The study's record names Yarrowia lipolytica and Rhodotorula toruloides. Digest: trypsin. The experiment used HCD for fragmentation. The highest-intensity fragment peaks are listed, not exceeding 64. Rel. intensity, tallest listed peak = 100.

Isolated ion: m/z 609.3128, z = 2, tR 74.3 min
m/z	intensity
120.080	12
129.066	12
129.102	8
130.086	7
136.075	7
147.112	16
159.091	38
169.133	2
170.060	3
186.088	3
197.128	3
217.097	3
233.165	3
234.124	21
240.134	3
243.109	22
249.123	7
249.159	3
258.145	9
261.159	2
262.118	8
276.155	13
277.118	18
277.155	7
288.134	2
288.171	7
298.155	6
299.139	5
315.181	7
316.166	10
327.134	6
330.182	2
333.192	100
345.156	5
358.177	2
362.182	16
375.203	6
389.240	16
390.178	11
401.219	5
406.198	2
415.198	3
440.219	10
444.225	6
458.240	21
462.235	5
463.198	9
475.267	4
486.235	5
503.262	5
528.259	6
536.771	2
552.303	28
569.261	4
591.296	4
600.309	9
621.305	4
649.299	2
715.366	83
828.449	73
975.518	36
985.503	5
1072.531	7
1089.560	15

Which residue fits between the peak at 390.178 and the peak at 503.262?
The observed gap, 113.084, agrees with the residue mass of leucine or isoleucine (L/I), 113.084.

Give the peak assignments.
| m/z | ion |
|---|---|
| 120.080 | F immonium |
| 129.066 | b2 |
| 129.102 | y1-H2O |
| 130.086 | y1-NH3 |
| 136.075 | Y immonium |
| 147.112 | y1 |
| 186.088 | internal AN |
| 233.165 | internal FL-CO |
| 234.124 | internal NF-CO |
| 243.109 | b3 |
| 249.159 | internal LY-CO |
| 258.145 | y2-H2O |
| 261.159 | internal FL |
| 262.118 | internal NF |
| 276.155 | y2 |
| 277.155 | internal LY |
| 299.139 | internal YY-CO |
| 327.134 | internal YY |
| 362.182 | a4 |
| 375.203 | internal NFL |
| 389.240 | y3 |
| 390.178 | b4 |
| 406.198 | internal YLE |
| 440.219 | internal LYY |
| 475.267 | a5 |
| 486.235 | b5-NH3 |
| 503.262 | b5 |
| 536.771 | y8-NH3^2+ |
| 552.303 | y4 |
| 569.261 | internal YYLE |
| 600.309 | precursor-H2O^2+ |
| 649.299 | b6-NH3 |
| 715.366 | y5 |
| 828.449 | y6 |
| 975.518 | y7 |
| 1072.531 | y8-NH3 |
| 1089.560 | y8 |

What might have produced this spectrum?
GANFLYYLEK 99%

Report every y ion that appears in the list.
y1, y2, y3, y4, y5, y6, y7 and y8.

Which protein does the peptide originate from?
RHTO0S12e00914g1_1 (RHTO0S_12e00914g, A0A061B899, Rhodotorula toruloides), residues 399 to 408 (other genes whose proteins hold it: 3).

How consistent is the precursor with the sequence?
m/z calculated: 609.3137. Resulting error: -1.5 ppm.

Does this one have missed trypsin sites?
No site was missed.